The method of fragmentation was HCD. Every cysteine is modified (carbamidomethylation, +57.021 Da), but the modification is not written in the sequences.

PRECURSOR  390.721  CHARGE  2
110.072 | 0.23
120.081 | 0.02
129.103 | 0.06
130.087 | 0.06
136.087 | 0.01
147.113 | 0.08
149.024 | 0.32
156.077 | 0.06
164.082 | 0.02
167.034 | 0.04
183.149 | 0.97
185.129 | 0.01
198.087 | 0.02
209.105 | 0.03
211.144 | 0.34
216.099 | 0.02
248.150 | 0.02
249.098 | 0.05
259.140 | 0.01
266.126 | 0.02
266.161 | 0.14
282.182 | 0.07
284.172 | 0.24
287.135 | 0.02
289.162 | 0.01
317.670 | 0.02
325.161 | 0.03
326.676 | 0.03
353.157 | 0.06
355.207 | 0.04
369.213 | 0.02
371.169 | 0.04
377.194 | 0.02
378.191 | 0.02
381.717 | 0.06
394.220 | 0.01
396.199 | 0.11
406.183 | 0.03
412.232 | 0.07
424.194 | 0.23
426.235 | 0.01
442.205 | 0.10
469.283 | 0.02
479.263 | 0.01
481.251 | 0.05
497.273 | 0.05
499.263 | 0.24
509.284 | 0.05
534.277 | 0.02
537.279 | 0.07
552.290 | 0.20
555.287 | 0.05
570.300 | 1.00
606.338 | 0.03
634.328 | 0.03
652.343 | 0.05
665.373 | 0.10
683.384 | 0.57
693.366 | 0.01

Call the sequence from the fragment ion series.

The neutral mass calculated from the precursor m/z 390.721 and charge 2+ is 779.427 Da.

The y ions, taken from the C-terminus, build up from water plus a proton (19.018):
y1 147.113: +128.095 = K
y2 284.172: +137.059 = H
y3 355.207: +71.035 = A
y4 412.232: +57.025 = G
y5 499.263: +87.031 = S
y6 570.300: +71.037 = A
y7 683.384: +113.084 = L/I
Between the last y ion and the whole peptide (MH+): 97.05 = P

b series, read from the N-terminus, beginning at a proton (1.007):
b2 211.144: +210.137 = a gap that could be L/I + P
b3 282.182: +71.038 = A
b4 369.213: +87.031 = S
b5 426.235: +57.022 = G
b6 497.273: +71.038 = A
b7 634.328: +137.055 = H
Subtract the last b ion from the whole peptide (MH+, less water): 128.10 = K

Peptide match PLASGAHK; calc. mass 779.429 Da. Telling L from I takes more than these masses.

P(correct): 99%
Assignments:
110.072  H immonium
129.103  y_1-H2O
130.087  y_1-NH3
147.113  y_1
183.149  a_2
185.129  internal LA
198.087  internal ASG-H2O
209.105  internal AH
211.144  b_2
216.099  internal ASG
266.126  internal GAH
266.161  y_2-H2O
282.182  b_3
284.172  y_2
287.135  internal ASGA
317.670  b_7²⁺
353.157  internal SGAH
355.207  y_3
369.213  b_4
381.717  precursor-H2O²⁺
394.220  y_4-H2O
412.232  y_4
426.235  b_5
479.263  b_6-H2O
481.251  y_5-H2O
497.273  b_6
499.263  y_5
552.290  y_6-H2O
570.300  y_6
606.338  a_7
634.328  b_7
665.373  y_7-H2O
683.384  y_7